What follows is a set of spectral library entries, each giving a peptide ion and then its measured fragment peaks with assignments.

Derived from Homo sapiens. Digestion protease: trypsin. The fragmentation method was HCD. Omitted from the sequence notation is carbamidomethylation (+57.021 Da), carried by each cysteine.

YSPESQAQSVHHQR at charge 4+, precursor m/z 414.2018
110.073 (0.26) (H immonium)
136.077 (0.77) (Y immonium)
175.120 (0.24) (y1)
178.088 (0.10)
183.078 (0.09)
199.109 (0.20) (internal-PE-CO)
223.109 (0.63) (a2)
227.105 (0.48) (internal-PE)
251.104 (0.28) (b2)
289.152 (0.21) (y4^2)
296.126 (0.24) (internal-SPE-H2O)
297.956 (0.46)
303.178 (0.29) (y2)
310.988 (0.20)
314.136 (0.25) (internal-SPE)
321.967 (0.90)
331.162 (0.09)
344.978 (0.22)
355.072 (0.18)
382.206 (0.29) (y6^2)
386.973 (0.18)
396.875 (0.10)
437.227 (0.29) (y7-H2O^2)
437.723 (0.66) (y7-NH3^2)
440.239 (0.68) (y3)
446.234 (0.30) (y7^2)
468.567 (0.43) (y12^3)
469.237 (0.19)
481.753 (1.00) (y8^2)
537.274 (0.29) (y9-NH3^2)
537.768 (0.17)
546.225 (0.10) (b5-H2O)
562.779 (0.10)
577.296 (0.57) (y4)
589.295 (0.33) (y10^2)
589.804 (0.09)
644.815 (0.20) (y11-H2O^2)
653.822 (0.18) (y11^2)
676.366 (0.10) (y5)
763.408 (0.30) (y6)
Reliability: confident

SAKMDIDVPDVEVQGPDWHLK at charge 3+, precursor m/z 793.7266
129.102 (1.00) (y1-H2O)
147.113 (0.20) (y1)
175.119 (0.20)
186.124 (0.37)
201.123 (0.16)
213.087 (0.67) (internal-PD)
281.197 (0.17)
303.202 (0.23)
312.155 (0.30) (internal-DVP)
344.145 (0.20) (internal-DID)
397.256 (0.37) (y3)
398.209 (0.15) (y6^2)
441.198 (0.42) (internal-PDVE)
446.260 (0.35)
531.287 (0.14)
533.238 (0.24) (b5)
583.334 (0.37) (y4)
646.324 (0.26) (b6)
706.325 (0.14)
761.350 (0.45) (b7)
784.810 (0.17)
785.305 (0.21)
795.416 (0.29) (y6)
852.436 (0.75) (y7)
860.418 (0.72) (b8)
962.489 (0.18) (y8-H2O)
963.466 (0.49) (y8-NH3)
968.439 (0.24)
980.483 (0.15)
1016.578 (0.41)
1017.583 (0.48)
1072.499 (0.36) (b10)
1079.563 (0.22) (y9)
1115.650 (0.23)
1116.652 (0.41)
1208.606 (0.17) (y10)
1286.757 (0.34)
1300.610 (0.22) (b12)
1399.829 (0.18)
1519.757 (0.26) (y13)
Reliability: confident

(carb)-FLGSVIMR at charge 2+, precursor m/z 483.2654
187.144 (0.04)
187.210 (0.05)
191.081 (0.38) (b1)
215.138 (0.04)
233.164 (0.18)
240.133 (0.14) (internal-LGS-H2O)
258.145 (0.08) (internal-LGS)
259.145 (0.03)
261.159 (0.06)
304.165 (0.07) (b2)
306.158 (0.04) (y2)
319.227 (0.03)
357.212 (0.11) (internal-LGSV)
361.187 (0.04) (b3)
381.706 (0.04)
383.224 (0.04)
419.242 (0.10) (y3)
432.306 (0.06)
450.245 (0.03)
462.845 (0.04)
463.346 (0.09)
466.241 (0.04)
470.299 (0.04)
496.310 (0.08)
518.310 (0.08) (y4)
537.277 (0.07)
545.397 (0.10)
563.332 (0.04)
605.344 (0.13) (y5)
609.392 (0.12)
644.353 (0.04) (y6-H2O)
662.364 (1.00) (y6)
684.345 (0.11)
708.459 (0.08)
709.451 (0.03)
723.357 (0.07)
746.410 (0.04)
757.440 (0.03) (y7-H2O)
775.448 (0.32) (y7)
822.523 (0.03)
Reliability: confident